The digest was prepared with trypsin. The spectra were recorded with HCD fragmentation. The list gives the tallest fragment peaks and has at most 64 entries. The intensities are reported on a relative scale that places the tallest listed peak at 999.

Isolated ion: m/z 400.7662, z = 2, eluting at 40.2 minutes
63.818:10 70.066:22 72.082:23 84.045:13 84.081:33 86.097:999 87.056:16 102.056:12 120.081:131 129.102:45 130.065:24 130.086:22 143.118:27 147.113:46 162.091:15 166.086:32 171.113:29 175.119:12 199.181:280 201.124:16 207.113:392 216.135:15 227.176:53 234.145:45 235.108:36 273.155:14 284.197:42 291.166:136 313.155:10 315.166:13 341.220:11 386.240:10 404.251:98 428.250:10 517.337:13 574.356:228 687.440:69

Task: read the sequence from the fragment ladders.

Precursor m/z 400.7662, charge 2+, neutral mass 799.518 Da.

y series, C-terminal end first, starting from the mass of water plus a proton (19.018):
y1 147.113: +128.095 = K
y2 234.145: +87.032 = S
y3 291.166: +57.021 = G
y4 404.251: +113.085 = L/I
y5 517.337: +113.086 = L/I
y6 574.356: +57.019 = G
y7 687.440: +113.084 = L/I
Last y ion to whole peptide (MH+): 113.09 = L/I

b ladder, read from the N-terminal end, beginning with a proton (1.007):
b2 227.176: +226.169 = tentatively L/I + L/I
b3 284.197: +57.021 = G

So the match is LLGIIGSK, and its mass works out to 799.517 Da. Note that the steps do not separate L from I.

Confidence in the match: confident, 99%
Peaks accounted for: {"147.113": "y1", "234.145": "y2", "291.166": "y3", "404.251": "y4", "517.337": "y5", "574.356": "y6", "687.440": "y7", "227.176": "b2", "284.197": "b3", "129.102": "y1-H2O", "130.086": "y1-NH3", "216.135": "y2-H2O", "273.155": "y3-H2O", "386.240": "y4-H2O", "199.181": "a2", "143.118": "int(LG-CO)", "171.113": "int(LG)", "341.220": "int(GIIG)", "84.081": "imm. K-NH3", "86.097": "imm. L/I"}